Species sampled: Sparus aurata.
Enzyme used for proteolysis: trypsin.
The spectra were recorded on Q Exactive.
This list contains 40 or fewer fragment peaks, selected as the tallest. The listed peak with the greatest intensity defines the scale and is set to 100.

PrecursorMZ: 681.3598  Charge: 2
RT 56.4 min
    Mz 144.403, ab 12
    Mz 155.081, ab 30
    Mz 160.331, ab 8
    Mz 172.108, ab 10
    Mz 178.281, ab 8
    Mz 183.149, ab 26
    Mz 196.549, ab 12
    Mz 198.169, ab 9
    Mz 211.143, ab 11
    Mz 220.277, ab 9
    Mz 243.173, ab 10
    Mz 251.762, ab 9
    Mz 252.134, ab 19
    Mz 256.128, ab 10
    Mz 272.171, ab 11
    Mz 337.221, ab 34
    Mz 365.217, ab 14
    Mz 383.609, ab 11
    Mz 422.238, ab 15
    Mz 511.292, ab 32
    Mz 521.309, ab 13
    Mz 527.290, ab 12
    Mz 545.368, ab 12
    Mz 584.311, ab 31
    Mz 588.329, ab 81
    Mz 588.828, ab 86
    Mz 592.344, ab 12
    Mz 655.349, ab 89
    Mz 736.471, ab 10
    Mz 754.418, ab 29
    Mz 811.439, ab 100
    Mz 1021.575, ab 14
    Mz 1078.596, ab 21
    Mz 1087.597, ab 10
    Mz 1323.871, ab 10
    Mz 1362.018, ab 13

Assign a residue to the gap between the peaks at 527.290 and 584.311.
The peaks are 57.021 apart, matching glycine (G) with residue mass 57.021.

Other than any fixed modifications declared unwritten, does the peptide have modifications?
None to report.

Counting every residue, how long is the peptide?
15 residues in total.

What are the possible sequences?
{"GEPGPLGVAGPTGPR": 0.99}

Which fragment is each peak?
internal-PG = 155.08, internal-PL-CO = 183.15, internal-PL = 211.14, internal-PGP = 252.13, a3 = 256.13, y2 = 272.17, internal-PGPL = 365.22, internal-PGPLG = 422.24, y11++ = 511.29, internal-PGPLGV = 521.31, y5 = 527.29, y6 = 584.31, y13++ = 588.33, y13++ iso1 = 588.83, y7 = 655.35, y8 = 754.42, y9 = 811.44, y11 = 1021.58, y12 = 1078.60

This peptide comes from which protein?
Collagen, type I, alpha 1b (COL1A1, A0A671YFV1), residues 766 to 780.

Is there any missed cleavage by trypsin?
Missed sites: 0.

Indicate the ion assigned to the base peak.
The annotation at m/z 811.439 is y9, which stands for the last 9 residues (GVAGPTGPR), charge 1+.